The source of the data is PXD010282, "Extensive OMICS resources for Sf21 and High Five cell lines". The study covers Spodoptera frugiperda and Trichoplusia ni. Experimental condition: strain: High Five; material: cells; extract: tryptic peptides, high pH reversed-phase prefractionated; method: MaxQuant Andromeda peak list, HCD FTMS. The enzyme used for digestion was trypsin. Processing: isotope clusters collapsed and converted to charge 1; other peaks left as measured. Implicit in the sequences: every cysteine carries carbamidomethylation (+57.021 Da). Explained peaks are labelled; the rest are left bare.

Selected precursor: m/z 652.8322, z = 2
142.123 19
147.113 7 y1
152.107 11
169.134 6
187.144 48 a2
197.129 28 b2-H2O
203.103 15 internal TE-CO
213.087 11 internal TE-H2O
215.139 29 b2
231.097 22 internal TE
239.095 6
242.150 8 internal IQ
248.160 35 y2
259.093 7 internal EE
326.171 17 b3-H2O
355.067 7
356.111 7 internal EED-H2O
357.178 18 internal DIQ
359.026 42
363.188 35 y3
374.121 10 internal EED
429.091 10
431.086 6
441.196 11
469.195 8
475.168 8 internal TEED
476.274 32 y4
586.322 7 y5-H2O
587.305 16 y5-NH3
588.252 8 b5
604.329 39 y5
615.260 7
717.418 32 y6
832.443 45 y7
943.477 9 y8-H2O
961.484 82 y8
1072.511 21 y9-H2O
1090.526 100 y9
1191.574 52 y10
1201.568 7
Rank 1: LTEEDIQIDTK (near certain)
Modified residues: none
Theoretical neutral mass: 1303.6507 Da
Precursor mass error: -0.7 ppm
Matched intensity: 84%
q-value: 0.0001
Protein match: 28S ribosomal protein S22, mitochondrial (LOC113491756, A0A7E5V8U9)
Species: Trichoplusia ni
Order taken from the database: none